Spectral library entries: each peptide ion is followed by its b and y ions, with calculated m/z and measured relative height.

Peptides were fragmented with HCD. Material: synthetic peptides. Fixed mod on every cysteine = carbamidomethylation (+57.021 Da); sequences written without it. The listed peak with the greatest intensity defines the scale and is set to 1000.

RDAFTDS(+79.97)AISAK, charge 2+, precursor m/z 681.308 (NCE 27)
-----
- (147.113 490) y1
- (218.150 410) y2
- (272.135 210) b2
- (305.182 1000) y3
- (343.172 60) b3
- (418.266 130) y4
- (489.303 220) y5
- (490.241 100) b4
- (591.289 80) b5
- (656.302 150) y6
- (706.315 380) b6
- (771.328 50) y7
- (1057.435 520) b9
- (1090.482 130) y10
- (1215.504 120) b11
-----

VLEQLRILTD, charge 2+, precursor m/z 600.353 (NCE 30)
-----
- (134.045 160) y1
- (213.160 540) b2
- (235.092 450) y2
- (342.202 90) b3
- (370.227 70) b6++
- (533.835 60) b9++
- (617.362 210) y5
- (730.446 210) y6
- (739.446 150) b6
- (852.530 210) b7
- (858.504 350) y7
- (965.614 290) b8
- (987.547 1000) y8
- (1100.631 200) y9
-----

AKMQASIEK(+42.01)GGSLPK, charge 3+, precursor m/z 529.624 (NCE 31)
-----
- (147.113 80) y1
- (200.139 60) b2
- (244.166 560) y2
- (309.157 40) b6++
- (331.180 10) b3
- (357.250 50) y3
- (364.719 200) y7++
- (429.240 50) y8++
- (444.282 20) y4
- (459.238 60) b4
- (485.782 50) y9++
- (501.303 150) y5
- (529.298 110) y10++
- (530.276 110) b5
- (558.325 1000) y6
- (617.308 240) b6
- (728.430 440) y7
- (730.392 160) b7
- (857.473 370) y8
- (859.434 160) b8
- (970.557 40) y9
- (1057.589 10) y10
- (1128.626 20) y11
-----

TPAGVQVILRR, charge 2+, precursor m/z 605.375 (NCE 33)
-----
- (175.119 1000) y1
- (199.108 273) b2
- (270.145 182) b3
- (327.166 227) b4
- (331.220 45) y2
- (426.235 136) b5
- (444.304 45) y3
- (470.806 91) y8++
- (506.325 182) y9++
- (554.293 91) b6
- (554.851 1000) y10++
- (557.388 45) y4
- (656.457 91) y5
- (784.515 227) y6
- (940.605 91) y8
- (1011.642 182) y9
- (1035.631 273) b10
-----

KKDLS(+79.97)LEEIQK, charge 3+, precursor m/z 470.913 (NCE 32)
-----
- (129.102 770) b2++
- (147.113 470) y1
- (194.631 20) y3++
- (243.158 20) b4++
- (257.197 50) b2
- (259.153 60) y4++
- (275.171 440) y2
- (372.224 90) b3
- (380.216 10) y6++
- (388.255 490) y3
- (485.308 100) b4
- (512.242 30) b8++
- (517.298 910) y4
- (641.818 20) y10++
- (646.341 1000) y5
- (759.425 90) y6
- (765.391 10) b6
- (1023.476 40) b8
-----

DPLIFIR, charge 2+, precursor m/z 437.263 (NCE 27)
-----
- (175.119 100) y1
- (213.087 300) b2
- (288.203 90) y2
- (326.171 480) b3
- (331.223 10) y5++
- (379.750 380) y6++
- (435.271 1000) y3
- (439.255 70) b4
- (548.355 990) y4
- (586.324 10) b5
- (661.440 530) y5
- (758.492 20) y6
-----

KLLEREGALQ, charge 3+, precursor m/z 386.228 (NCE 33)
-----
- (147.076 1000) y1
- (242.186 51) b2
- (260.160 34) y2
- (385.232 34) b6++
- (413.743 169) b7++
- (449.261 593) b8++
- (505.803 68) b9++
- (673.363 51) y6
- (826.478 34) b7
- (897.515 220) b8
-----

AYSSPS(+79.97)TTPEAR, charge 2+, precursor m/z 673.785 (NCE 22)
-----
- (175.119 60) y1
- (235.108 350) b2
- (246.156 80) y2
- (322.140 150) b3
- (409.172 160) b4
- (469.703 1000) y8++
- (472.251 330) y4
- (513.219 280) y9++
- (556.735 420) y10++
- (573.299 100) y5
- (638.266 90) y11++
- (875.318 60) b8
- (938.398 740) y8
- (1025.430 140) y9
- (1112.462 400) y10
-----

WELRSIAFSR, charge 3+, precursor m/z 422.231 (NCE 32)
-----
- (175.119 150) y1
- (262.151 80) y2
- (316.129 20) b2
- (409.219 150) y3
- (418.741 40) y7++
- (475.283 590) y8++
- (480.257 240) y4
- (539.804 1000) y9++
- (593.341 60) y5
- (672.346 10) b5
- (680.373 120) y6
-----

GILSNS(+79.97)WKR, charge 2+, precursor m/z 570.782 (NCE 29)
-----
- (171.113 580) b2
- (175.119 390) y1
- (284.197 390) b3
- (303.214 100) y2
- (371.229 110) b4
- (429.187 460) y6++
- (485.729 900) y7++
- (489.293 170) y3
- (542.271 70) y8++
- (656.292 70) y4
- (770.335 170) y5
- (857.367 1000) y6
- (970.451 640) y7
-----

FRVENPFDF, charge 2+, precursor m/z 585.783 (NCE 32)
-----
- (166.086 200) y1
- (281.113 160) y2
- (304.177 20) b2
- (323.669 60) b5++
- (372.195 70) b6++
- (525.234 40) y4
- (532.288 110) b4
- (646.331 1000) b5
- (743.383 20) b6
- (890.452 170) b7
- (1005.479 230) b8
-----

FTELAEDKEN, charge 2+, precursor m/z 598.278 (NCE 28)
-----
- (133.061 140) y1
- (249.123 480) b2
- (353.156 50) y6++
- (378.166 450) b3
- (390.198 140) y3
- (491.250 120) b4
- (505.225 310) y4
- (562.287 70) b5
- (634.268 410) y5
- (705.305 1000) y6
- (818.389 630) y7
- (947.432 670) y8
- (1048.479 130) y9
- (1063.494 90) b9
-----